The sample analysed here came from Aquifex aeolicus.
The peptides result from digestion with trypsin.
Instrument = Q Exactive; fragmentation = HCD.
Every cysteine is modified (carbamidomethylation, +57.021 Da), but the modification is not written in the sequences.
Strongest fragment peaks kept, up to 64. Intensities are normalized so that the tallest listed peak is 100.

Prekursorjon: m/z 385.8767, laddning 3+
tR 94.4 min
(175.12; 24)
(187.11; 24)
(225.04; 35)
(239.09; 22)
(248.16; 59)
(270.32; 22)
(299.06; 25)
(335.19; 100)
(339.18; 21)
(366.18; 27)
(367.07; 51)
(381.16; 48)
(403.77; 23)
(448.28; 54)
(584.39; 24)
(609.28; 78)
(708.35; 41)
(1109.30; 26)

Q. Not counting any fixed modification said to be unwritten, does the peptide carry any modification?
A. Modifications to report: none.

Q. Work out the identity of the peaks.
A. y2 +TK (248.16), y3 +S (335.19), y4 +L (448.28), b3 +GWH (381.16), b5 +ID (609.28), b6 +V (708.35), internal-HID (366.18)

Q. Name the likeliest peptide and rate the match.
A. GWHIDVLSTK
Chance of being right: 99%

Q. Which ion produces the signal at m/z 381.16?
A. The signal at m/z 381.16 corresponds to b3, namely the first 3 residues (GWH), charge 1+.